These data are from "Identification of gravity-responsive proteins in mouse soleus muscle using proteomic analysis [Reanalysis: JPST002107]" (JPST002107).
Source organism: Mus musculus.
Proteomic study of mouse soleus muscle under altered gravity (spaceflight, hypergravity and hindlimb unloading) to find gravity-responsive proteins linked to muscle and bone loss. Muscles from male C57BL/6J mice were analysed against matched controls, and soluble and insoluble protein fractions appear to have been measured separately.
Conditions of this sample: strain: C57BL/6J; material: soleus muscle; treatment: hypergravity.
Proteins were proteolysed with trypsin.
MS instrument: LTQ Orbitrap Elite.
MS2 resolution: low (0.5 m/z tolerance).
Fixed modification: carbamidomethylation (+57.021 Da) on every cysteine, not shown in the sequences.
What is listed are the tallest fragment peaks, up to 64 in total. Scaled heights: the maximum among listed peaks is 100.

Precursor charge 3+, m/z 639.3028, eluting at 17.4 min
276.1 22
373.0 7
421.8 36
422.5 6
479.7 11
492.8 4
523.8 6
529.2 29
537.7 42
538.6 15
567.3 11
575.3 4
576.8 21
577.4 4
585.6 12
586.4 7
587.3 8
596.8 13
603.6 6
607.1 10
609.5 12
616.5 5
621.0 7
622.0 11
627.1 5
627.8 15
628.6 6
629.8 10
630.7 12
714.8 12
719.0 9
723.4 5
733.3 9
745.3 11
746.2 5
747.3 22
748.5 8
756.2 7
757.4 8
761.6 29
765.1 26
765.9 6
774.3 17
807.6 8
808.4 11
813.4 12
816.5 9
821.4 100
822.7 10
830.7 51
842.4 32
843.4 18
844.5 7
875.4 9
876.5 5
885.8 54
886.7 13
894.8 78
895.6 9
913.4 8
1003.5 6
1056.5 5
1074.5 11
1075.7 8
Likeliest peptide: RVECSDQKAPPAGEDTR (near certain, 99%)
Formula: C76H126N26O30S; Monoisotopic mass: 1914.8854 Da; Error: +0.6 ppm; Matched intensity: 31%; Bonds covered: 7 of 16; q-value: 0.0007; From protein: Tripartite motif-containing protein 72 (Trim72, Q1XH17); Location: 310-326
Peak annotations:
276.1	y2
421.8	y8 2+
537.7	b9 2+
585.6	y11 2+
745.3	y7
746.2	y7 isotope
747.3	b6
748.5	b6 isotope
830.7	y15 2+
842.4	y8
843.4	y8 isotope
875.4	b7
876.5	b7 isotope
913.4	y9
1003.5	b8
1056.5	b9-H2O
1074.5	b9
1075.7	b9 isotope